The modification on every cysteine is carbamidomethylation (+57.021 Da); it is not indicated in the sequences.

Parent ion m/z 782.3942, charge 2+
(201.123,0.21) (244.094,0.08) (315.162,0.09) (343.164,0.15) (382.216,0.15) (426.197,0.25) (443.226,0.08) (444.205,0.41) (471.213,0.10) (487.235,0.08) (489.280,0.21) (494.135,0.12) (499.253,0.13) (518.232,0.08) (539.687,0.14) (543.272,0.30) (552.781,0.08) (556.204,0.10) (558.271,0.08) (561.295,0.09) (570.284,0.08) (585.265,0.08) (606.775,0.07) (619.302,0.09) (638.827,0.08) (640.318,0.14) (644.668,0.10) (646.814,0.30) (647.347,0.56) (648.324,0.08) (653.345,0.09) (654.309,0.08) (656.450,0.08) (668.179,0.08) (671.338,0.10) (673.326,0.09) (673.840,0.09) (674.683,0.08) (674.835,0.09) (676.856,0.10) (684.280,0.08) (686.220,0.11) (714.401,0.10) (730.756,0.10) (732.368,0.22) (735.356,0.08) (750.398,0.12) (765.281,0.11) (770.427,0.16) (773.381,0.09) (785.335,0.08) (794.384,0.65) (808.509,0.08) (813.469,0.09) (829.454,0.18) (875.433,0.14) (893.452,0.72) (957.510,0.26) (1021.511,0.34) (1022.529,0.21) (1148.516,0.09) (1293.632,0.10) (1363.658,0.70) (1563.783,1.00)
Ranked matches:
  TVAGDVQVM[Oxidation]SAGSGIR: 0.99
Formula: C63H110N20O24S | Precursor mass error: +1.0 ppm | Bonds covered: 8 of 15 | Protein's organism: Caulobacter vibrioides | Neutral mass: 1562.774 Da
Fragment matches: {"201.123": "b2+", "244.094": "internal-AGD", "343.164": "internal-DVQ", "426.197": "b5-H2O+", "444.205": "b5+", "489.280": "y5+", "543.272": "b6+", "646.814": "y13++", "647.347": "y7+", "654.309": "b7-NH3+", "671.338": "b7+", "673.326": "y14-H2O++", "750.398": "parent-CH4SO++", "773.381": "parent-H2O++", "794.384": "y8+", "829.454": "y9-CH4SO+", "875.433": "y9-H2O+", "893.452": "y9+", "957.510": "y10-CH4SO+", "1021.511": "y10+", "1363.658": "y14+", "1563.783": "parent+"}

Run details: Taxonomy: Caulobacter vibrioides NA1000. Washed cell pellets lysed by pressure disruption with 0.01% SDS; FASP with DTT/iodoacetamide and overnight trypsin digestion; nanoElute C18 25 cm nano-LC coupled to timsTOF Pro, DDA-PASEF, Mascot search. Proteins were digested with trypsin. For these measurements the instrument was timsTOF Pro.